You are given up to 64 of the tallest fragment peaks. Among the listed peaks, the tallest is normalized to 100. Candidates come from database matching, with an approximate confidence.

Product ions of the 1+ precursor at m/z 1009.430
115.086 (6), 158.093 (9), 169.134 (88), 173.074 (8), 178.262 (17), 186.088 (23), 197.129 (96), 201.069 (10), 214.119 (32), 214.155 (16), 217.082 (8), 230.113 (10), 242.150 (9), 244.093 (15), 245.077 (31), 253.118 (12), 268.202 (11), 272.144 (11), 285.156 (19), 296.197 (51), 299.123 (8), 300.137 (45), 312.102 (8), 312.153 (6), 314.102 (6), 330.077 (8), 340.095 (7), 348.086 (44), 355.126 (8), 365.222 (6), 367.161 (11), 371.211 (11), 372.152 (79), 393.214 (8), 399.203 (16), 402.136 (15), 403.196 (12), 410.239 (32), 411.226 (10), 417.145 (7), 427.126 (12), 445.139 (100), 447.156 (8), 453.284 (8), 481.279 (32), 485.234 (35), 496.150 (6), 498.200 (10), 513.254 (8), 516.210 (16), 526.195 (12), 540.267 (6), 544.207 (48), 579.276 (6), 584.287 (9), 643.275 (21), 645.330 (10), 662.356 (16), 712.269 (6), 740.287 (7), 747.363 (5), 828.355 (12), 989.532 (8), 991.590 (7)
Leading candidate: DECPVVNAY
Reliability: secure, 99%
PTMs: none
Formula: C43H64N10O16S
Monoisotopic mass: 1008.4222 Da
Share of listed intensity explained: 45%
Bonds covered: 7 of 8
From protein: Condensin complex subunit 3 (NCAPG, Q9BPX3)
Position in protein: 175-183
Measured neutral mass: 1008.423 Da
Order taken from the database: D1-E2
Ions assigned: 217.082 is a2; 245.077 is b2; 253.118 is y2; 285.156 is int VNA; 296.197 is int PVV; 300.137 is int CPV; 348.086 is b3; 367.161 is y3; 399.203 is int CPVV; 410.239 is int PVVN; 417.145 is a4; 427.126 is b4-H2O; 445.139 is b4; 481.279 is int PVVNA; 516.210 is a5; 526.195 is b5-H2O; 544.207 is b5; 643.275 is b6; 645.330 is y6-NH3; 662.356 is y6; 740.287 is b7-NH3; 828.355 is b8

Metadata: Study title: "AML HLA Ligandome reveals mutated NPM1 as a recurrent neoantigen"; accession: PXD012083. The sample was sourced from Homo sapiens. Conditions of this sample: clinical group: acute myeloid leukemia; extract: HLA-bound peptides (immunoprecipitation). No protease was added before measurement. Spectra were acquired by HCD fragmentation.